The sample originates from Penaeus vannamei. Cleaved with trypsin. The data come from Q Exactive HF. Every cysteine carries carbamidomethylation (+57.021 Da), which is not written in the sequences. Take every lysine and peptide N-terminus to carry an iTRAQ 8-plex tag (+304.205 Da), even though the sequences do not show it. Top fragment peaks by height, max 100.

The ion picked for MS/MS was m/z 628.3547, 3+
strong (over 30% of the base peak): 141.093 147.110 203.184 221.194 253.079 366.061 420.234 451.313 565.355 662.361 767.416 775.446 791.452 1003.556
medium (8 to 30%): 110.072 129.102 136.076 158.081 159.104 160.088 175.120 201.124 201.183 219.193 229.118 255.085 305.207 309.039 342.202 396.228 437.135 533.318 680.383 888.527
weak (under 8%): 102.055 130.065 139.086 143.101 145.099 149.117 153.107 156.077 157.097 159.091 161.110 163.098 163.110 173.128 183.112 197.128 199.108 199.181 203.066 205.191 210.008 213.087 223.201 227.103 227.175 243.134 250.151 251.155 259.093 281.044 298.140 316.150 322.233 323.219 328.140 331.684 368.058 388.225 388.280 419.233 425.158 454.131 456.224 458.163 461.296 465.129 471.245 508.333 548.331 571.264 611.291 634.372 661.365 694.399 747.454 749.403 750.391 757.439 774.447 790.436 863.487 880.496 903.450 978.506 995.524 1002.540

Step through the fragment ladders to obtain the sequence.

The neutral mass of the precursor (m/z 628.3547, 3+) is 1882.042 Da.

For the y series, read from the C-terminus and start from water plus a proton (19.018):
y1 451.313: +432.295 = K(+304.21)
y2 565.355: +114.042 = N
y3 680.383: +115.028 = D
y4 767.416: +87.033 = S
y5 880.496: +113.080 = L/I
y6 995.524: +115.028 = D
How far from the last y ion to MH+? 887.53 = a stretch that the mass alone does not identify

b ladder, read from the N-terminal end, beginning with a proton (1.007):
b1 420.234: +419.227 = a gap consistent with D, after taking off the terminal +304.21
b2 533.318: +113.084 = L/I
b3 662.361: +129.043 = E
b4 775.446: +113.085 = L/I
b5 888.527: +113.081 = L/I
b6 1003.556: +115.029 = D

From these steps alone: <419.227>LELLDLSDNK. Each L may be isoleucine.

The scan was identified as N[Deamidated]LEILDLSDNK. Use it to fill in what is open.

- [iTRAQ8plex]-N[Deamidated]: calculated 419.232, observed 419.227
Calculated mass 1882.051 Da; observed 1882.042 Da.

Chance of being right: 99%
Peak identities:
- 102.055: E immonium
- 173.128: internal-LS-CO
- 183.112: internal-LS-H2O
- 199.181: internal-IL-CO
- 201.124: internal-LS
- 203.066: internal-SD
- 227.175: internal-IL
- 229.118: internal-LD
- 243.134: internal-LE
- 298.140: internal-DLS-H2O
- 316.150: internal-DLS
- 331.684: y3-H2O^2
- 342.202: internal-ILD
- 420.234: b1
- 451.313: y1
- 533.318: b2
- 548.331: y2-NH3
- 565.355: y2
- 634.372: a3
- 662.361: b3
- 680.383: y3
- 747.454: a4
- 749.403: y4-H2O
- 750.391: y4-NH3
- 757.439: b4-H2O
- 767.416: y4
- 775.446: b4
- 880.496: y5
- 888.527: b5
- 978.506: y6-NH3
- 995.524: y6
- 1003.556: b6